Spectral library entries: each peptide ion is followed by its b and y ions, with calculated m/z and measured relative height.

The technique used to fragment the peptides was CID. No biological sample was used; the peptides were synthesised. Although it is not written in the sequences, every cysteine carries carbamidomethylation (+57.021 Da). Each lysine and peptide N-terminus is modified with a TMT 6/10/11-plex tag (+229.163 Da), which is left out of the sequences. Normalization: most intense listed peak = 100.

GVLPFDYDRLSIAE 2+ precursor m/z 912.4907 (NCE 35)
287.192 = 11 b_1
386.260 = 39 b_2
499.344 = 55 b_3
541.262 = 2 y_9²⁺
596.397 = 3 b_4
646.845 = 17 b_9²⁺
663.322 = 2 y_11²⁺
688.399 = 59 y_6
703.388 = 6 b_10²⁺
743.465 = 8 b_5
746.904 = 24 b_11²⁺
769.398 = 2 y_13²⁺
803.426 = 23 y_7
838.964 = 40 b_13²⁺
858.492 = 97 b_6
966.489 = 100 y_8
1021.556 = 6 b_7
1081.516 = 7 y_9
1136.583 = 41 b_8
1228.584 = 4 y_10
1292.684 = 1 b_9
1325.637 = 82 y_11
1438.721 = 20 y_12
1492.800 = 1 b_11
1537.790 = 4 y_13

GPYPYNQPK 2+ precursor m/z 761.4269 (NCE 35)
287.192 = 13 b_1
376.276 = 13 y_1
384.244 = 2 b_2
473.328 = 100 y_2
488.277 = 8 y_6²⁺
547.308 = 62 b_3
569.808 = 2 y_7²⁺
601.387 = 8 y_3
618.335 = 7 y_8²⁺
644.361 = 2 b_4
715.430 = 20 y_4
807.424 = 14 b_5
878.493 = 8 y_5
921.467 = 31 b_6
975.546 = 89 y_6
1049.525 = 73 b_7
1138.609 = 4 y_7
1146.578 = 2 b_8
1235.662 = 24 y_8

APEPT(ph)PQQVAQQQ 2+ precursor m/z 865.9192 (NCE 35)
275.135 = 10 y_2
301.207 = 22 b_1
398.260 = 2 b_2
403.194 = 12 y_3
474.231 = 29 y_4
527.303 = 89 b_3
573.299 = 29 y_5
624.355 = 10 b_4
701.358 = 21 y_6
805.369 = 25 b_5
829.416 = 13 y_7
926.469 = 18 y_8
1030.481 = 29 b_7
1107.483 = 4 y_9
1158.539 = 50 b_8
1204.536 = 62 y_10
1257.608 = 100 b_9
1328.645 = 60 b_10
1333.578 = 2 y_11
1430.631 = 47 y_12
1456.703 = 53 b_11
1584.762 = 4 b_12

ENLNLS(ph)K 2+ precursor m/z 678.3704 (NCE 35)
359.213 = 24 b_1
376.276 = 100 y_1
442.246 = 5 y_5²⁺
473.256 = 32 b_2
499.268 = 2 y_6²⁺
543.274 = 31 y_2
586.340 = 29 b_3
656.358 = 94 y_3
700.383 = 26 b_4
770.401 = 14 y_4
813.467 = 23 b_5
883.485 = 55 y_5
980.465 = 3 b_6
997.528 = 13 y_6